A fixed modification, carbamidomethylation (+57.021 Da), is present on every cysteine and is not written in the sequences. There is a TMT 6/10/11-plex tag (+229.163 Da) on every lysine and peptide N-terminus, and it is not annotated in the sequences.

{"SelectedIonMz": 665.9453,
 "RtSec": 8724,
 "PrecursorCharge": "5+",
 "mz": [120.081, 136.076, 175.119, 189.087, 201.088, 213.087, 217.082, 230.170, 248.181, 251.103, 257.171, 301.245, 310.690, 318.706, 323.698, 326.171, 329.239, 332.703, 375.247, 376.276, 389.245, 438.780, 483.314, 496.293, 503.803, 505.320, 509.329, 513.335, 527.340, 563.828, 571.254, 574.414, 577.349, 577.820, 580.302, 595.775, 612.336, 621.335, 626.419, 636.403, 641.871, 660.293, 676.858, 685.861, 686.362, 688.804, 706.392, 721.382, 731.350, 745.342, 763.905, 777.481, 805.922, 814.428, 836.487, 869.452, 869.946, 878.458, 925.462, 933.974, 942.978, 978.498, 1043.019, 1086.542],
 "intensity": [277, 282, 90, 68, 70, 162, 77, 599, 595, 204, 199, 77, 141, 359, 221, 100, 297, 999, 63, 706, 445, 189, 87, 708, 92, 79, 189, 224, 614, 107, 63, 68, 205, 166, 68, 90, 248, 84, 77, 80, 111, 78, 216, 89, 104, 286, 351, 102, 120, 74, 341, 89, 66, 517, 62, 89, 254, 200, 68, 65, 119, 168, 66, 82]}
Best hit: VPTHIVDYSEAEQTDEELREEIHK
Conf.: 0.99
Monoisotopic mass: 3324.6880 Da
Mass error: +0.6 ppm
Backbone bonds with an ion: 19 of 23
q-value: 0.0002
From protein: Mitochondrial Rho GTPase 2 (RHOT2, Q8IXI1)
Protein's organism: Homo sapiens
Measured neutral mass: 3324.690 Da
What each peak is: 376.276 is y1 | 513.335 is y2 | 257.171 is y2++ | 626.419 is y3 | 577.349 is y7++ | 641.871 is y8++ | 706.392 is y9++ | 763.905 is y10++ | 814.428 is y11++ | 878.458 is y12++ | 942.978 is y13++ | 978.498 is y14++ | 1043.019 is y15++ | 1086.542 is y16++ | 329.239 is b1 | 527.340 is b3 | 332.703 is b4++ | 777.481 is b5 | 389.245 is b5++ | 438.780 is b6++ | 496.293 is b7++ | 577.820 is b8++ | 621.335 is b9++ | 685.861 is b10++ | 721.382 is b11++ | 805.922 is y11-NH3++ | 869.452 is y12-H2O++ | 869.946 is y12-NH3++ | 933.974 is y13-H2O++ | 509.329 is b3-H2O | 323.698 is b4-H2O++ | 612.336 is b9-H2O++ | 676.858 is b10-H2O++ | 301.245 is a1 | 189.087 is int SE-CO | 201.088 is int EA | 217.082 is int SE | 251.103 is int YS | 136.076 is immonium Y | 230.170 is cleaved tag | 686.362 is b10++ M+1

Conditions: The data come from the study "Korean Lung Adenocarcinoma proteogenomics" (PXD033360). The sample analysed here came from Homo sapiens. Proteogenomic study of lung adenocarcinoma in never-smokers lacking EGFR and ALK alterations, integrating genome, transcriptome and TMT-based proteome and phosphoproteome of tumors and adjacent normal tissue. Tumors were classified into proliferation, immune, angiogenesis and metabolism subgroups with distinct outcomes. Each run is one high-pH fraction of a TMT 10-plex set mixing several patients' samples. Experimental condition: material: lung tissue; clinical group: never-smoker lung adenocarcinoma without EGFR or ALK alteration; extract: tryptic peptides, high-pH reversed-phase fraction, global proteome; fraction: 19. Proteins were proteolysed with trypsin. Acquisition: HCD on Q Exactive.